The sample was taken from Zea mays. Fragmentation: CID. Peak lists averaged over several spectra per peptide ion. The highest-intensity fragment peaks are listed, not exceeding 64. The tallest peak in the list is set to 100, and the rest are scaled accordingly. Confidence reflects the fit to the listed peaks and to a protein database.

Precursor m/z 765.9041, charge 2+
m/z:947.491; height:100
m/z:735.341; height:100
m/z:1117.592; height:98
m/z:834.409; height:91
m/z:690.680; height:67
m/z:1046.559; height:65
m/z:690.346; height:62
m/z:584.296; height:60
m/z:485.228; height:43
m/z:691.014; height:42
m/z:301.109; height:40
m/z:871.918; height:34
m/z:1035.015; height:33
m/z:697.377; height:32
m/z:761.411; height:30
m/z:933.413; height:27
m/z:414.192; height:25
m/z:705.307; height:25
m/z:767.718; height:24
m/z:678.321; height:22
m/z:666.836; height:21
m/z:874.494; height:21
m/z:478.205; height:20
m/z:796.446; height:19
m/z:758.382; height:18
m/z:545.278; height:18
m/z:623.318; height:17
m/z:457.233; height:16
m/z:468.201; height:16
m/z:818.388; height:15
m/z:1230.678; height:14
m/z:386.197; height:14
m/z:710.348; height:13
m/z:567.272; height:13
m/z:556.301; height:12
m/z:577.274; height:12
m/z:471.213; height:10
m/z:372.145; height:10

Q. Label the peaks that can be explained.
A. 478.205 -> y4, 577.274 -> y5, 678.321 -> y6, 735.341 -> y7, 834.409 -> y8, 947.491 -> y9, 1046.559 -> y10, 1117.592 -> y11, 1230.678 -> y12, 301.109 -> b3, 414.192 -> b4, 485.228 -> b5, 584.296 -> b6, 697.377 -> b7, 796.446 -> b8, 468.201 -> b5-17, 567.272 -> b6-17, 386.197 -> a4, 457.233 -> a5, 556.301 -> a6

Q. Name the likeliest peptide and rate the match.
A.
1. GDQIAVIVGTVTDDK | high

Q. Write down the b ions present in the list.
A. b3, b4, b5, b6, b7 and b8.

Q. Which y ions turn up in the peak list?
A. y4, y5, y6, y7, y8, y9, y10, y11 and y12.

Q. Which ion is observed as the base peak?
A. m/z 947.491 corresponds to y9, i.e. the last 9 residues (IVGTVTDDK), charge 1+.

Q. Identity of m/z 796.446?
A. The identity of the m/z 796.446 peak is b8: the first 8 residues (GDQIAVIV), charge 1+.